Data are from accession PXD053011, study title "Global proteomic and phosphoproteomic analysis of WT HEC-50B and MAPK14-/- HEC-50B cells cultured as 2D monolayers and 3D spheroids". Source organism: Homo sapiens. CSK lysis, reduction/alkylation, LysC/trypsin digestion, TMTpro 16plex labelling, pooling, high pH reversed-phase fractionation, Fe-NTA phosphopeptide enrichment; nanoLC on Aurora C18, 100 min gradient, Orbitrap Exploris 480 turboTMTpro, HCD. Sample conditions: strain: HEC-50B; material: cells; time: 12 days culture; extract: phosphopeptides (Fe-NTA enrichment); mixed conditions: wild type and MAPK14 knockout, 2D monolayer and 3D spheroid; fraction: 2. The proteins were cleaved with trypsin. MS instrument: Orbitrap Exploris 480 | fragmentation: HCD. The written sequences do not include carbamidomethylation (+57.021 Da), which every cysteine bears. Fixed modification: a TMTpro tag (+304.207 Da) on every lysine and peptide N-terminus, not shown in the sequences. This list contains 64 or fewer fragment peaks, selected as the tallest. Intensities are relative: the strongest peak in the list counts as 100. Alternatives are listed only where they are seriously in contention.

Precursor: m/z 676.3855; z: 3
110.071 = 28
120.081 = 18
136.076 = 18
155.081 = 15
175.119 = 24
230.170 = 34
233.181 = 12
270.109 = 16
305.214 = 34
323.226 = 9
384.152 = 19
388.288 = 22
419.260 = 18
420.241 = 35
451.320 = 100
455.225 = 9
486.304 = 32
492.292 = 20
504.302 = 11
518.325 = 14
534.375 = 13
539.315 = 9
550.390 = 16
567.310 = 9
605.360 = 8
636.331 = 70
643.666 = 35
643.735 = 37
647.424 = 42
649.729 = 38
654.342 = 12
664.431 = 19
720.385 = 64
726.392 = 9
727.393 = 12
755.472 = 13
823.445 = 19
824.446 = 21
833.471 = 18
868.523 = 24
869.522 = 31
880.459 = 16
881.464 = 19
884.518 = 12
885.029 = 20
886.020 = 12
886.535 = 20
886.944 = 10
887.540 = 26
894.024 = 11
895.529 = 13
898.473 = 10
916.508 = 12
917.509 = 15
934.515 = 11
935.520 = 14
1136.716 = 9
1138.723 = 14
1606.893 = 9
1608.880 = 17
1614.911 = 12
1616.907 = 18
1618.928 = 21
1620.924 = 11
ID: DFS(+79.97)PEALKK
Est. probability: 0.99
Molecular formula: C71[13C]21H151N14[15N]6O27P; Calculated mass: 2026.1322 Da; Intensity explained: 26%; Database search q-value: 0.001; Organism: Homo sapiens; Measured neutral mass: 2026.135 Da; Order not fixed by the main ion series: P4-E5, A6-K8
Explained peaks: [(451.320, "y1"), (534.375, "y4^2"), (647.424, "y6^2"), (420.241, "b1"), (567.310, "b2"), (755.472, "y8-H3PO4^2"), (636.331, "b3-H3PO4"), (539.315, "a2"), (120.081, "imm. F"), (305.214, "cleaved tag")]